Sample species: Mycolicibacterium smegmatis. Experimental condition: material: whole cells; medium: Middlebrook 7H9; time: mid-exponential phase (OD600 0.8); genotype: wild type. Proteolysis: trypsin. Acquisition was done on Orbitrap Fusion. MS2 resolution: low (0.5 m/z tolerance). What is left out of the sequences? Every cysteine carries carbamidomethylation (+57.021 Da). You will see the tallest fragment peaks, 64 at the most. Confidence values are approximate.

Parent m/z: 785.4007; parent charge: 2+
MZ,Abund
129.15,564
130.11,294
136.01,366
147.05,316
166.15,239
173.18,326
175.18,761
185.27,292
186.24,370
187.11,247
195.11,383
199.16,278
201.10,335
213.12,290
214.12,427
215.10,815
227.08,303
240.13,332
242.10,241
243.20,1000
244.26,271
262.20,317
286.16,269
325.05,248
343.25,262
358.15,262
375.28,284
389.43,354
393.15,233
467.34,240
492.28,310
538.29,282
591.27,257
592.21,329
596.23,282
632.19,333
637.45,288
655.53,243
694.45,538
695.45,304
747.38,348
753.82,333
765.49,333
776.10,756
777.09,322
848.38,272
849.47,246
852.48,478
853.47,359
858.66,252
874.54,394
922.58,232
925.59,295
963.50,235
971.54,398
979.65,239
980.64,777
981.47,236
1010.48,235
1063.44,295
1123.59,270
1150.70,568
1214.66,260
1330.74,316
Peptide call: LEISM(+15.99)QSAGVYLSR, probability 0.99
Modified residues: oxidation on M5 | Molecular formula: C67H112N18O23S | Bonds covered: 11 of 13 | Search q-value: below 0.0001 | Order not fixed by the main ion series: L1-E2, S4-M5
Matched peaks:
| m/z | ion |
|---|---|
| 136.01 | immonium Y |
| 175.18 | y(1)+ |
| 215.10 | a(2)+ |
| 243.20 | b(2)+ |
| 262.20 | y(2)+ |
| 375.28 | y(3)+ |
| 538.29 | y(4)+ |
| 637.45 | y(5)+ |
| 655.53 | y(12)-H2O++ |
| 694.45 | y(6)+ |
| 695.45 | y(6)+ 13C |
| 765.49 | y(7)+ |
| 776.10 | parent-H2O++ |
| 852.48 | y(8)+ |
| 963.50 | y(9)-NH3+ |
| 980.64 | y(9)+ |
| 981.47 | y(9)+ 13C |
| 1214.66 | y(11)+ |